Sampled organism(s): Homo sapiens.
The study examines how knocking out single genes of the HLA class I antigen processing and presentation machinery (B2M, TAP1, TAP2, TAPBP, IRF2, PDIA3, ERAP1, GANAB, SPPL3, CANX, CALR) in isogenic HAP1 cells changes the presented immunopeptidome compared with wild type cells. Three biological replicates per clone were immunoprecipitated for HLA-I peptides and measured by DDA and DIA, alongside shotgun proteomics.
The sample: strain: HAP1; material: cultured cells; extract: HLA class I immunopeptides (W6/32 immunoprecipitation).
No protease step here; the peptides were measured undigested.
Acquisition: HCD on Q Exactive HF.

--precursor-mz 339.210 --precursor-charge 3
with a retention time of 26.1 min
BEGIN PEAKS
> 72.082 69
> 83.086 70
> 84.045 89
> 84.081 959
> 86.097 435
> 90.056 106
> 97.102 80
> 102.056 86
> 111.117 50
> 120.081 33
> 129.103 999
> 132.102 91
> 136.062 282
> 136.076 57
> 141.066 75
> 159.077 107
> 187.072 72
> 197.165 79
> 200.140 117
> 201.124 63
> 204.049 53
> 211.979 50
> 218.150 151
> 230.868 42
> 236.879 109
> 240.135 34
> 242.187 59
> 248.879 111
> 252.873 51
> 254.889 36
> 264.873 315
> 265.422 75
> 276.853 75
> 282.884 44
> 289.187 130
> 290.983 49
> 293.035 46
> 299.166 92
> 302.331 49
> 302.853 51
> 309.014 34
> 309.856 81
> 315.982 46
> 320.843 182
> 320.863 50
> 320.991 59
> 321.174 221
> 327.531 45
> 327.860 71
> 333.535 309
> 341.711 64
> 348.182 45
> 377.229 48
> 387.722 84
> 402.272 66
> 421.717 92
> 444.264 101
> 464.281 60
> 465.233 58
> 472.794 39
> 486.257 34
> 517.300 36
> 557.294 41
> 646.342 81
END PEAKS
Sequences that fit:
#1 KLKEDLAKA	0.99
Mods: none; Formula: C45H82N12O14; Theoretical neutral mass: 1014.6073 Da; Bonds covered: 8 of 8; From protein: Calcium uniporter regulatory subunit MCUb, mitochondrial (MCUB, Q9NWR8); Residues: 304-312
Assignments: imm(E-H2O) at 84.045, imm(K-NH3) at 84.081, imm(L/I) at 86.097, y1 at 90.056, imm(E) at 102.056, y2-H2O at 200.140, y2-NH3 at 201.124, y2 at 218.150, b2 at 242.187, y3 at 289.187, b5-NH3++ at 299.166, prec-NH3+++ at 333.535, y7++ at 387.722, y4 at 402.272, y8++ at 444.264, int. LKED at 486.257, y5 at 517.300, y6 at 646.342